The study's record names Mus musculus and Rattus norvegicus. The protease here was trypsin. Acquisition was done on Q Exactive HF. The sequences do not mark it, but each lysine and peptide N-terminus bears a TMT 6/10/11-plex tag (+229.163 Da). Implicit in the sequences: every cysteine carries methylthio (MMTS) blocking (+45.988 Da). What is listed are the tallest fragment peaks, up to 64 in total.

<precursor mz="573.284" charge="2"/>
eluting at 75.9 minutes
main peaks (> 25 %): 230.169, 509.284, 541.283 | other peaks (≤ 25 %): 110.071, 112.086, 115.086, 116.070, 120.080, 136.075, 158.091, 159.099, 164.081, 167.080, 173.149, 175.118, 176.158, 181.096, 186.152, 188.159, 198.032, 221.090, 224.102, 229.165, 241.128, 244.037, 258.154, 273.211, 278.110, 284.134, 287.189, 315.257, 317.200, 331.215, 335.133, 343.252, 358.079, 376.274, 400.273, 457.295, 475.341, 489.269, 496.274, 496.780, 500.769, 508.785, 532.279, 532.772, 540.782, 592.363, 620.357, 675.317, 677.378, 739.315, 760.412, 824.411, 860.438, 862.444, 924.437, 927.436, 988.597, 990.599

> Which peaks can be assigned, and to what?
* 175.118 = y1 +R
* 343.252 = b1 +L
* 400.273 = b2 +G
* 457.295 = b3 +G
* 620.357 = b4 +Y
* 677.378 = b5 +G
* 824.411 = b6 +M(ox)
* 158.091 = y1-NH3
* 258.154 = y2-CH4SO
* 739.315 = y7-CH4SO
* 760.412 = b6-CH4SO
* 315.257 = a1
* 592.363 = a4
* 541.283 = precursor-CH4SO++
* 112.086 = R-NH3 immonium
* 136.075 = Y immonium
* 230.169 = tag ion

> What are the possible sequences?
#1 LGGYGM(ox)M(ox)R	99%

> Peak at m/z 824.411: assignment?
Identity of m/z 824.411: b6 - the first 6 residues (LGGYGM), charge 1+.

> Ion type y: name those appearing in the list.
y1.

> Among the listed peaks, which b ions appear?
b1, b2, b3, b4, b5 and b6.

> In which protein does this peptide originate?
NADH-ubiquinone oxidoreductase chain 4 (Mt-nd4, P05508, Rattus norvegicus), residues 238 to 245 (shared; other genes: 2).